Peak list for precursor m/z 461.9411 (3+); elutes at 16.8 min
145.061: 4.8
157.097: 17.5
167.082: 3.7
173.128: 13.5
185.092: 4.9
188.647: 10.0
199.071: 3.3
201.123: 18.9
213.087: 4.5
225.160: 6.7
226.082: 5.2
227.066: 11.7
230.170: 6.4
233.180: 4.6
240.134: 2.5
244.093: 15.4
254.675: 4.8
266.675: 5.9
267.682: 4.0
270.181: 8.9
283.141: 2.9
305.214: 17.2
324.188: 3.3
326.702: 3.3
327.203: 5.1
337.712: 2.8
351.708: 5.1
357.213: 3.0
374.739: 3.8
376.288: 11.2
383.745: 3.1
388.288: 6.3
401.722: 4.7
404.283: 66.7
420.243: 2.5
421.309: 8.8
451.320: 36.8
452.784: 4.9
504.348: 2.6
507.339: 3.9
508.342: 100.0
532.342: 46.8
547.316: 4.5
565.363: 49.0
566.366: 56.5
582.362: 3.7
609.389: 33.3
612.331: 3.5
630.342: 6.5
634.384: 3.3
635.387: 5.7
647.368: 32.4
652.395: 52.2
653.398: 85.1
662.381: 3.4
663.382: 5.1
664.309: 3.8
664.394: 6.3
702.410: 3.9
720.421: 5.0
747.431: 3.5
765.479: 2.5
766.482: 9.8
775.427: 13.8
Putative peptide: [+304.2071]-VQDQTGK[+304.2071]
Confidence in the match: firm
Modifications: a TMTpro tag on the N-terminus and a TMTpro tag on K7
Matched intensity: 44%
Protein match: DmX-like protein 1 (Dmxl1, Q6PNC0)
Position in protein: 1169-1175
Observed mass: 1382.801 Da
Assigned peaks: 244.09 (int(QD)), 254.68 (y2²⁺), 305.21 (tag ion), 376.29 (a1), 404.28 (b1), 451.32 (y1), 504.35 (a2), 508.34 (y2), 532.34 (b2), 609.39 (y3), 630.34 (b3-NH3), 647.37 (b3), 720.42 (y4-NH3), 747.43 (a4), 775.43 (b4)

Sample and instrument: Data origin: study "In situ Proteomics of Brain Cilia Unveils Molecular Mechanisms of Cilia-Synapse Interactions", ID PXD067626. The biological source of the sample is Mus musculus. Recorded for this sample: extract: streptavidin-enriched biotinylated proteins; fraction: fraction 5. The proteins were cleaved with trypsin. Peptide fragmentation: HCD.